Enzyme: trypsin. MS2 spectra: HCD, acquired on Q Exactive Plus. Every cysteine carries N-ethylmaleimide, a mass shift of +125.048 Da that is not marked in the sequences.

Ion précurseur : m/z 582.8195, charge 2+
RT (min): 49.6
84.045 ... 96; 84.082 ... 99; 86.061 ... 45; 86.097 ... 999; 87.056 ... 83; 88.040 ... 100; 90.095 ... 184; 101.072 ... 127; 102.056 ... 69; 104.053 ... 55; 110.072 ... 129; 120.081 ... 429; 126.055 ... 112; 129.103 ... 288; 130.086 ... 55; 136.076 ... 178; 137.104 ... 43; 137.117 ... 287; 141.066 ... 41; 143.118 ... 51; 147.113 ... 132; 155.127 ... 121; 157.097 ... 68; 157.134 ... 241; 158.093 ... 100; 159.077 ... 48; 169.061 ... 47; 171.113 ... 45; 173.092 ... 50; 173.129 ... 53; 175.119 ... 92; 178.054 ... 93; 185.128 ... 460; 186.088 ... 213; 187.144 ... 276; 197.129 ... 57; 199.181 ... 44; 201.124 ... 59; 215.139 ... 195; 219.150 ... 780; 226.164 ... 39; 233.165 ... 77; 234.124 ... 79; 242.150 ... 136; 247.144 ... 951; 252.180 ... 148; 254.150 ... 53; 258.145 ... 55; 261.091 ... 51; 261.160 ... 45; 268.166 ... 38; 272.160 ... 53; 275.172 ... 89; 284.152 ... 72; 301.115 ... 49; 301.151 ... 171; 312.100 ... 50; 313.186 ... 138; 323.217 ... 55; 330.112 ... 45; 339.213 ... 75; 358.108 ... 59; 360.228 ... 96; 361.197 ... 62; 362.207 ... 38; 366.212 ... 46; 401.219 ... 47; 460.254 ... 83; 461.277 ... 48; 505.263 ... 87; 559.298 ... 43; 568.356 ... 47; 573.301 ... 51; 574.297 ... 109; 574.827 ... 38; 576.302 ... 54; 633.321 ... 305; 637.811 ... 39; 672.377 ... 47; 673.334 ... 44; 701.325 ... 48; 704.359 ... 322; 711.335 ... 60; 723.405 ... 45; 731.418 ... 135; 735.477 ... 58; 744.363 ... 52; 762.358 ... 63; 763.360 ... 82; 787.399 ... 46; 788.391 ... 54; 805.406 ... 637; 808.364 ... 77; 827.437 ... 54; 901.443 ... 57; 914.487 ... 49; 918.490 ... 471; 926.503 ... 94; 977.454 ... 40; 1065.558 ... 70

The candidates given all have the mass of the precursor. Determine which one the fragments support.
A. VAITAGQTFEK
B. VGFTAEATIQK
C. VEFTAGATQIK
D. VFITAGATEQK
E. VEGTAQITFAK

D. Matched b and y ion counts: 3 for A, 4 for B, 2 for C, 12 for D and 2 for E.

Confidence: confident, 99%
Fragment matches: 84.045: Imm-E-H2O, 84.082: Imm-K-NH3, 86.097: Imm-L/I, 101.072: Imm-Q, 102.056: Imm-E, 120.081: Imm-F, 129.103: y1-H2O, 130.086: y1-NH3, 147.113: y1, 173.092: internal TA, 187.144: internal IT-CO, 197.129: internal IT-H2O, 215.139: internal IT, 219.150: a2, 233.165: internal FI-CO, 247.144: b2, 258.145: y2-NH3, 261.160: internal FI, 275.172: y2, 301.151: internal TAGA, 360.228: b3, 362.207: internal FIT, 461.277: b4, 505.263: y4, 576.302: y5, 633.321: y6, 704.359: y7, 787.399: y8-H2O, 805.406: y8, 918.490: y9, 1065.558: y10